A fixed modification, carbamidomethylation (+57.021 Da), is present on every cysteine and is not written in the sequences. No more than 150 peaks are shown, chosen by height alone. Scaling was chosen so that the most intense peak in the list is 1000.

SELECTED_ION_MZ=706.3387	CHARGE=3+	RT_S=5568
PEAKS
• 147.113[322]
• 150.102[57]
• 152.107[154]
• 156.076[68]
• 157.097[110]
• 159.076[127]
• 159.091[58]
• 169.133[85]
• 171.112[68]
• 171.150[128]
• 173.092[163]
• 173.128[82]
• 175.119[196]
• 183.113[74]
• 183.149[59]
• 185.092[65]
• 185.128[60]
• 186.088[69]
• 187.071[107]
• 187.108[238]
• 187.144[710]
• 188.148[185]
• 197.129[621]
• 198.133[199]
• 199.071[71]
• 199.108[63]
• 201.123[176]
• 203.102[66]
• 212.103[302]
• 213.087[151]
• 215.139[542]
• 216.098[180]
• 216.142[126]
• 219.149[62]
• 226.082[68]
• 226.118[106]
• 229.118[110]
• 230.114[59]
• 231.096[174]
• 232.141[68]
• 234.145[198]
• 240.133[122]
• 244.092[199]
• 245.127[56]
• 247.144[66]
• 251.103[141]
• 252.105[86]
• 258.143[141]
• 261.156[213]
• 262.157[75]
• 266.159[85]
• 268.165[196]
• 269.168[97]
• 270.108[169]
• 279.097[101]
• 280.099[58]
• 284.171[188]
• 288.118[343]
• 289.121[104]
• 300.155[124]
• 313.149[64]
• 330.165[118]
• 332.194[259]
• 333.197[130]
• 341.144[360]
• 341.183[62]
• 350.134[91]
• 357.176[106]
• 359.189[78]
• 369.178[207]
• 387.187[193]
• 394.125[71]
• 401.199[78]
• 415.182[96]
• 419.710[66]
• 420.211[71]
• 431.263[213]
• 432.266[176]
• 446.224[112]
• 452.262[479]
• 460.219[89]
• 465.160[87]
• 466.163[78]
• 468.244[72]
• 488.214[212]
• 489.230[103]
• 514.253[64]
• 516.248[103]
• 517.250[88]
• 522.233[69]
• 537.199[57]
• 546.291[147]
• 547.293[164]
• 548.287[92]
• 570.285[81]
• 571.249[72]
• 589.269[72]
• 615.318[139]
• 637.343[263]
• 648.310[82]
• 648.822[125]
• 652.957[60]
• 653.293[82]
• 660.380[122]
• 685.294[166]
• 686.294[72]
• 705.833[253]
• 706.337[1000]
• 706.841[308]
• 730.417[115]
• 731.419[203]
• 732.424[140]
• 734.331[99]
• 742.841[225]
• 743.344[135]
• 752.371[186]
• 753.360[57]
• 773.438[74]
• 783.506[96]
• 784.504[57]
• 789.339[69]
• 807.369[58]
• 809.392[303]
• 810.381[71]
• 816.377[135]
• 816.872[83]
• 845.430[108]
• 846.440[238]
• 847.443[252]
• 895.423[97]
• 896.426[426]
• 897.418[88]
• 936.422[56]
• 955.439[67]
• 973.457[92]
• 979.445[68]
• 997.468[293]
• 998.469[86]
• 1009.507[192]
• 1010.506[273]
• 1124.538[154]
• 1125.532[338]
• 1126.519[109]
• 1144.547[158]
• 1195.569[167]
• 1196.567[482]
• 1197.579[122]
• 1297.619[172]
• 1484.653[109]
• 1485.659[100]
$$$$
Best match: VGTEVFPNEFTSGN[+0.9840]GQPAHK (99%)
Mods: deamidation on N14 | Formula: C93H137N25O32 | Monoisotopic mass: 2115.9861 Da | Bond coverage: 14 of 19 | From protein: Beta-ureidopropionase (upb-1, Q19437) | Precursor neutral mass: 2115.994 Da
Annotated peaks: 147.113 y1, 284.171 y2, 452.262 y4, 637.343 y6, 752.371 y7, 809.392 y8, 896.426 y9, 997.468 y10, 1144.547 y11, 742.841 y14++, 816.377 y15++, 157.097 b2, 258.143 b3, 387.187 b4, 973.457 b9, 266.159 y2-H2O, 1126.519 y11-H2O, 734.331 y14-NH3++, 807.369 y15-H2O++, 240.133 b3-H2O, 369.178 b4-H2O, 468.244 b5-H2O, 615.318 b6-H2O, 955.439 b9-H2O, 706.337 parent+++, 270.108 internal GTE-H2O, 288.118 internal GTE, 330.165 internal TEV, 341.144 internal PNE, 488.214 internal FPNE, 289.121 internal GTE isotope, 743.344 y14++ isotope, 816.872 y15++ isotope, 998.469 y10 isotope

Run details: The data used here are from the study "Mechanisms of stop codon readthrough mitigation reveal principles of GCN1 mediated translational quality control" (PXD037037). Organisms in this study: Caenorhabditis elegans and Homo sapiens. Proteolysis: trypsin. Acquisition details: instrument Q Exactive HF, fragmentation HCD.